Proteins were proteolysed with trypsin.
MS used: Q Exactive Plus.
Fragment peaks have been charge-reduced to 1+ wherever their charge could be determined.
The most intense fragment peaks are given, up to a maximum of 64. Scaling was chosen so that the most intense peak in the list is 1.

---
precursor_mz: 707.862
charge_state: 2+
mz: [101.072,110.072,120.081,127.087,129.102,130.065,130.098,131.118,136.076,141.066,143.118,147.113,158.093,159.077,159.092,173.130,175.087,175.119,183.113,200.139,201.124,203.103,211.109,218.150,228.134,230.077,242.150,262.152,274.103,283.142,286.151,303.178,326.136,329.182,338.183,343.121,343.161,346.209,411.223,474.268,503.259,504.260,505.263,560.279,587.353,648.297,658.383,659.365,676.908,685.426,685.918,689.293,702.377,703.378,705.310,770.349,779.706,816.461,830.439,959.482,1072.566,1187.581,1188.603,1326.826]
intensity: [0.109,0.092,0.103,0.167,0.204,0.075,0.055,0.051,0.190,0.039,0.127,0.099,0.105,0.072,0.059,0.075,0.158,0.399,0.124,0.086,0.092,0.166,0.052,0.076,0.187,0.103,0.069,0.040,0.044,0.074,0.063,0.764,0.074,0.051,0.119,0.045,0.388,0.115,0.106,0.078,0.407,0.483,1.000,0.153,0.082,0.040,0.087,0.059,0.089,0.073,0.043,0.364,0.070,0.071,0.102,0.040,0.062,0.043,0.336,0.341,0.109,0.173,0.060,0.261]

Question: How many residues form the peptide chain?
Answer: Residues: 12.

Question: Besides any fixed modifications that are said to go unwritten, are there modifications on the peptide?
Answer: Yes, the peptide is modified: carbamidomethylation on D6.

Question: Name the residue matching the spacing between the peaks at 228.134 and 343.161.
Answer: A residue mass of 115.027, that of aspartate (D), matches the observed gap of 115.027.

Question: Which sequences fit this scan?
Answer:
1. LNDLED[Carbamidomethyl]ALQQAK [probable, 90%]

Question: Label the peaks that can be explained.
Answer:
* 101.072 = immonium Q
* 129.102 = y1-H2O
* 147.113 = y1
* 200.139 = a2
* 201.124 = y2-NH3
* 211.109 = b2-NH3
* 218.150 = y2
* 228.134 = b2
* 326.136 = b3-NH3
* 329.182 = y3-NH3
* 343.161 = b3
* 346.209 = y3
* 474.268 = y4
* 587.353 = y5
* 658.383 = y6
* 830.439 = y7
* 959.482 = y8
* 1072.566 = y9

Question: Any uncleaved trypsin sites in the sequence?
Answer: None.

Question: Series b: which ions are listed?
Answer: b2 and b3.

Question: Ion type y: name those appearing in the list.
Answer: y1, y2, y3, y4, y5, y6, y7, y8 and y9.